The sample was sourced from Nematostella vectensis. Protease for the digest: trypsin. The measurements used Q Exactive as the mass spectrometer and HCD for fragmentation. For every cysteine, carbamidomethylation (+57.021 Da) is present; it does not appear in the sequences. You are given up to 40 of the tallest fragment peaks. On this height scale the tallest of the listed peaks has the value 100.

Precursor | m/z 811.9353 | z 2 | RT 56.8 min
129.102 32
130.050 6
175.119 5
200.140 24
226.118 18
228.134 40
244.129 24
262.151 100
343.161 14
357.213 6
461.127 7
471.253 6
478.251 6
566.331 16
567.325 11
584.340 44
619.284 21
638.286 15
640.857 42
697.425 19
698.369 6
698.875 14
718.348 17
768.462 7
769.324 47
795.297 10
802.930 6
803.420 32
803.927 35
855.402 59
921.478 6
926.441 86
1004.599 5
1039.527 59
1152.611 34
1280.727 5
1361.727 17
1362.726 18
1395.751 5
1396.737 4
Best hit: NLDKLIAHVNQDSR (prob. 99%)
Precursor error: +1.5 ppm
Bonds covered: 10 of 13
Protein match: Alpha-mannosidase (NEMVEDRAFT_v1g244860, A7SFA1)
Measured neutral mass: 1621.856 Da
Order taken from the database: N1-L2, N10-D12
Annotation: y1 (175.12), a2 (200.14), b2 (228.13), int(DK) (244.13), y2 (262.15), b3 (343.16), int(LDK) (357.21), b4 (471.25), b5-18 (566.33), b5 (584.34), y5 (619.28), y11^2+ (640.86), b6 (697.43), y12^2+ (698.37), y6 (718.35), b7 (768.46), parent-18^2+ (802.93), parent-17^2+ (803.42), parent-17^2+ 13C (803.93), y7 (855.40), y8 (926.44), y9 (1039.53), y10 (1152.61), b12 (1361.73), b12 13C (1362.73)